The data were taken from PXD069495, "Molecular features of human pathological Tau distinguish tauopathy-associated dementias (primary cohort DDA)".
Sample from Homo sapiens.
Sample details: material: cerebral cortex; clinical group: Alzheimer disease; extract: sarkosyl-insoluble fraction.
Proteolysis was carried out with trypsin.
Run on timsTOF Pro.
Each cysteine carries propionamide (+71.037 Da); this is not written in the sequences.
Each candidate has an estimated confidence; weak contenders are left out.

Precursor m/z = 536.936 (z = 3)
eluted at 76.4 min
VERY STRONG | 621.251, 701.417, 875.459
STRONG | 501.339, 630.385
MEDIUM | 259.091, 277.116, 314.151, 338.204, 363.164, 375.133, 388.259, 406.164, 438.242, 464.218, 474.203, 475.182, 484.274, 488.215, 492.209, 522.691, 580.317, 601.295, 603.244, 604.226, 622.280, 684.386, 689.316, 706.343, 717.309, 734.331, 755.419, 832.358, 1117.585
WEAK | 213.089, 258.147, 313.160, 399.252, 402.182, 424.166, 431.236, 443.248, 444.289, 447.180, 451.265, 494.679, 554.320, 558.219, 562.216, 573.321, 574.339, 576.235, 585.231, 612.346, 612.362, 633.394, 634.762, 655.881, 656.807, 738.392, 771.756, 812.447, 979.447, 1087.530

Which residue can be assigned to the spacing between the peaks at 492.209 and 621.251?
The gap comes to 129.042. The residue that fits is glutamate (E), residue mass 129.043.

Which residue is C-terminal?
Lysine (K)

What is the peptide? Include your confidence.
SQFEELCAELLQK - very strong

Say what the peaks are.
y2-NH3 258.147, internal EE 259.091, internal FE 277.116, b3 363.164, internal CAE 375.133, y3 388.259, y7++ 438.242, b4-H2O 474.203, b4-NH3 475.182, internal ELLQ 484.274, internal ELCA 488.215, b4 492.209, y4 501.339, b5-H2O 603.244, b5-NH3 604.226, y5-H2O 612.362, b5 621.251, y5 630.385, y6-NH3 684.386, y6 701.417, a6 706.343, b6-NH3 717.309, b6 734.331, y7 875.459, y9 1117.585

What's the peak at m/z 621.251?
Peak m/z 621.251 -> b5: the first 5 residues (SQFEE), charge 1+.

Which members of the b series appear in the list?
b3, b4, b5 and b6.

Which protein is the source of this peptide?
Heat shock protein 105 kDa (HSPH1, Q92598), residues 304 to 316.

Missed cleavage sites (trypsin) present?
It has none.